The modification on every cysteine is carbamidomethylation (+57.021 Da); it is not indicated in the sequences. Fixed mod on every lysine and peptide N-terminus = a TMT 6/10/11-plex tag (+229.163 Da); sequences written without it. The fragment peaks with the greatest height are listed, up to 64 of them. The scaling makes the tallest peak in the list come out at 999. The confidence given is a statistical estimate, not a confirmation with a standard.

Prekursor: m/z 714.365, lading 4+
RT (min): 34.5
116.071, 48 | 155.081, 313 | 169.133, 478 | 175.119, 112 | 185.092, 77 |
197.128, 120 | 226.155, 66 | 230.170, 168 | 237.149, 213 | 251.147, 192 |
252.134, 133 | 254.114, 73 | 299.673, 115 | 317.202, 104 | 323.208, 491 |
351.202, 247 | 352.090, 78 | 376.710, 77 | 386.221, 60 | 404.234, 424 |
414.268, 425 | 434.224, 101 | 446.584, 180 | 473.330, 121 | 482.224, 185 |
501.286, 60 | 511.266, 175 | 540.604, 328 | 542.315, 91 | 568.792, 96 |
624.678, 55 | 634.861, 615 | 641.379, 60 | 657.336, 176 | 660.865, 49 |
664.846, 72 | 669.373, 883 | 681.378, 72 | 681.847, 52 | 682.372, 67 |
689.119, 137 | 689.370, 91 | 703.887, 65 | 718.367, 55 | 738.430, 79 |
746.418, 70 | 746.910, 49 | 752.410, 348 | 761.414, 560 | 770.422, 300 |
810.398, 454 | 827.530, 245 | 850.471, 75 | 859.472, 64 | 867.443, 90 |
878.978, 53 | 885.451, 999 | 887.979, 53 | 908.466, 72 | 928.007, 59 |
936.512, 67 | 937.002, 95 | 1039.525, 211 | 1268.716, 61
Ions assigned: b(7)+ 885.451; b(5)+ 669.373; y(9)++ 634.861; y(12)-H3PO4++ 761.414; int. PV-CO 169.133; y(12)++ 810.398; y(5)++ 414.268; b(2)+ 404.234; b(6)-H2O+ 752.410; y(12)+++ 540.604; int. PG 155.081; b(6)+ 770.422; int. PGPV 351.202; y(5)+ 827.530; b(9)+ 1039.525; int. PPATD 482.224; y(16)+++ 657.336; whole tag 230.170; int. PGP 252.134; int. PV 197.128; y(1)+ 175.119; b(1)+ 317.202; b(7)-H2O+ 867.443; int. PSS[Phospho] 352.090; int. SP 185.092; y(14)++ 908.466; y(16)-H3PO4++ 936.512; y(14)-H3PO4++ 859.472; y(9)+ 1268.716; b(2)-H2O+ 386.221; a(5)+ 641.379; b(3)+ 501.286; y(10)++ 718.367; y(15)-H3PO4++ 887.979
Shortlist:
- SSPPATDPGPVPSS[Phospho]PSQEPPTKR (confidence 90%)
- SSPPATDPGPVPS[Phospho]SPSQEPPTKR (confidence 10%)
The doubt is over which residue is modified.
PTMs: phosphorylation on S14
Formula: C115[13C]8H199N30[15N]2O43P
Monoisotopic mass: 2853.4315 Da
Intensity explained: 73%
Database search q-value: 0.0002
Neutral mass: 2853.431 Da

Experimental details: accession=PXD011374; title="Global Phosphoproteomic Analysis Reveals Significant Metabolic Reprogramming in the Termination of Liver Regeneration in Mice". Species of origin: Mus musculus. Digest: trypsin. Fragmentation: HCD; instrument: Q Exactive Plus.